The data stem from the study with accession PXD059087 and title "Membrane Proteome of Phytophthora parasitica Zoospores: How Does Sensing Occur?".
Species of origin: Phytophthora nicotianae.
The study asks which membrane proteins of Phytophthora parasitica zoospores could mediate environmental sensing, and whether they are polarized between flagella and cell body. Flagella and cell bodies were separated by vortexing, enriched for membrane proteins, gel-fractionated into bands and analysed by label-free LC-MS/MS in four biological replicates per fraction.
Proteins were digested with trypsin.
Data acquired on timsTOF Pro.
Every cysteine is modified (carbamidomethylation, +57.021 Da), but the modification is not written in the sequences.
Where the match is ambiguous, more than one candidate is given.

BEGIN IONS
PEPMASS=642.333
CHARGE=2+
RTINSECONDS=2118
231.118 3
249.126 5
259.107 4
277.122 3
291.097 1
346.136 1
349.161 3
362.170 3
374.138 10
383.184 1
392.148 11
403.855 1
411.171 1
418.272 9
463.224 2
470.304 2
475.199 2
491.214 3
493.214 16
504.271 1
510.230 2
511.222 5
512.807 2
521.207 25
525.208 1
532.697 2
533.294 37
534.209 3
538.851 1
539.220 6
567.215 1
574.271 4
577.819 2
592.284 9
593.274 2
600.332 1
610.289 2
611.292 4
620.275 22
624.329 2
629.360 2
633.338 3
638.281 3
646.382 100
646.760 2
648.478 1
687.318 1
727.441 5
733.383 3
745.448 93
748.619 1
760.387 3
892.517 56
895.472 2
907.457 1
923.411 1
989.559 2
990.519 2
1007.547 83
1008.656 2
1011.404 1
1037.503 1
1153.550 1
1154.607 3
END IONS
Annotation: 418.27 y4; 533.29 y5; 646.38 y6; 745.45 y7; 892.52 y8; 1007.55 y9; 504.27 y9^2; 1154.61 y10; 577.82 y10^2; 277.12 b2; 392.15 b3; 539.22 b4; 638.28 b5; 923.41 b8; 629.36 y6-17; 727.44 y7-18; 990.52 y9-17; 259.11 b2-18; 374.14 b3-18; 521.21 b4-18; 620.28 b5-18; 249.13 a2; 511.22 a4; 610.29 a5; 362.17 internal DFV
Proposed sequence: Q[Deamidated]FDFVIDGITK
Confidence: secure
Bonds covered: 8 of 10
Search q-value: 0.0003